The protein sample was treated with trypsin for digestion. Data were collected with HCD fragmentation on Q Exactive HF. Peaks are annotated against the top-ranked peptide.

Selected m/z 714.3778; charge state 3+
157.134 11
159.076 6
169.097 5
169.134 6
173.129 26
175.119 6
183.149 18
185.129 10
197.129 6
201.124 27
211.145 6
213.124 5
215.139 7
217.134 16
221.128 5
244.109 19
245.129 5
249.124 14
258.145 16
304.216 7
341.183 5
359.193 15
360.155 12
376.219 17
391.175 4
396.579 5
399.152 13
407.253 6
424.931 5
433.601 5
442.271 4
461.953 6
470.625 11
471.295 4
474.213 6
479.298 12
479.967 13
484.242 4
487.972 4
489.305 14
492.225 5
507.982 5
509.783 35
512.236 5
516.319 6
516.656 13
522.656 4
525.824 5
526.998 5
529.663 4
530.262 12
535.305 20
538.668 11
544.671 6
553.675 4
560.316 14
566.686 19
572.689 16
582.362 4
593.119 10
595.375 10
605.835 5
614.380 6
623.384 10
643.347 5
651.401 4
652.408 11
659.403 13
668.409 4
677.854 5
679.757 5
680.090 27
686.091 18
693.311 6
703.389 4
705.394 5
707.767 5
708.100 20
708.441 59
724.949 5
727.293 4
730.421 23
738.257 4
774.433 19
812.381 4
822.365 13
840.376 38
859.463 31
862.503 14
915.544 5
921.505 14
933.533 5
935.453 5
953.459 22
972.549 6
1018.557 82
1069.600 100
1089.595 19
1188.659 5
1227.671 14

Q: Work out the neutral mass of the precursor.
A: Mass (neutral) 2140.112 Da, computed as (m/z − 1.00728) × 3.

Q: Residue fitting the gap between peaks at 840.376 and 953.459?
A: The observed gap, 113.083, agrees with the residue mass of leucine or isoleucine (L/I), 113.084.

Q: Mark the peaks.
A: a2 (157.134), b2 (185.129), y2-17 (258.145), y3-17 (359.193), int. PFD (360.155), y3 (376.219), y4-18 (471.295), y4 (489.305), y9(2+) (509.783), int. PFDGI (530.262), int. PFDGII (643.347), y6 (659.403), b6 (693.311), y7 (774.433), a7 (812.381), b7-18 (822.365), b7 (840.376), y8 (921.505), b8-18 (935.453), b8 (953.459), y9 (1018.557), y10 (1089.595), y11 (1188.659)

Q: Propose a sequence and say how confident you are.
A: IAYEDTFIVAPFDGIITQK 99%